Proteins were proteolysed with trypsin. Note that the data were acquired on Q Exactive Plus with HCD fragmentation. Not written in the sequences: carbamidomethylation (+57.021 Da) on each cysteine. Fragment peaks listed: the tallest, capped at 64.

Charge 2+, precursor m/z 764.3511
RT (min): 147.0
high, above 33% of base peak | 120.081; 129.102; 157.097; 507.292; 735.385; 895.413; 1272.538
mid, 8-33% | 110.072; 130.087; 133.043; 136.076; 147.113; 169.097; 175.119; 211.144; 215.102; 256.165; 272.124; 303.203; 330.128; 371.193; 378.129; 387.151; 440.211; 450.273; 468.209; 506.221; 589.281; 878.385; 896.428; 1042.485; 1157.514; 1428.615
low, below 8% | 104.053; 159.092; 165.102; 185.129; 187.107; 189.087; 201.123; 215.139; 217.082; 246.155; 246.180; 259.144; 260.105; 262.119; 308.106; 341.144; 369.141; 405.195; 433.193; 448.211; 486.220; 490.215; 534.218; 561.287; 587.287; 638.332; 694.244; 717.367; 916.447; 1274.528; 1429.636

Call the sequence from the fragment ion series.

Neutral precursor mass: 1526.688 Da, from m/z 764.3511 at charge 2+.

The y series is read from the C-terminus and starts from water plus a proton (19.018):
y1 147.113: +128.095 = K
y2 246.180: +99.067 = V
y3 303.203: +57.023 = G
y4 450.273: +147.070 = F
y5 507.292: +57.019 = G
y6 638.332: +131.040 = M
y7 735.385: +97.053 = P
y8 895.413: +160.028 = C(+57.02)
y9 1042.485: +147.072 = F
y10 1157.514: +115.029 = D
y11 1272.538: +115.024 = possibly D
y13 1428.615: +156.077 = a gap that may be G + V (this step gives no order)
Last y ion to MH+: 99.08 = V

b ladder (N-terminus first), start = proton (1.007):
b ion 157.097: +156.090 = a gap that may be R, or G + V (this step gives no order)
b ion 256.165: +99.068 = V
b ion 371.193: +115.028 = possibly D
b ion 486.220: +115.027 = D

Joining the ladders at b 157.097 and y 1428.615: 57.01 = G

These singly charged ions give only part of the sequence: VGV<gap 115.028>DFCPMGFGVK.

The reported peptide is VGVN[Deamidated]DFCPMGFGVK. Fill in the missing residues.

115.028 Da is N[Deamidated], whose residues add up to 115.027.
Whole peptide: calculated 1526.690 Da, measured 1526.688.

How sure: firm
Fragment matches:
imm. M: 104.053
imm. F: 120.081
a2: 129.102
y1-NH3: 130.087
imm. C(cam): 133.043
y1: 147.113
b2: 157.097
internal-VN[Deamidated]-CO: 187.107
internal-VN[Deamidated]: 215.102
y2: 246.180
b3: 256.165
internal-GFG: 262.119
internal-GVN[Deamidated]: 272.124
y3: 303.203
internal-FC: 308.106
internal-VN[Deamidated]D: 330.128
b4: 371.193
internal-N[Deamidated]DF: 378.129
internal-GVN[Deamidated]D: 387.151
internal-PMGF: 433.193
y8^2: 448.211
y4: 450.273
b5-H2O: 468.209
b5: 486.220
internal-PMGFG: 490.215
y5: 507.292
internal-PMGFGV: 589.281
y6: 638.332
y7: 735.385
y8-NH3: 878.385
y8: 895.413
y9: 1042.485
y10: 1157.514
y11: 1272.538
y13: 1428.615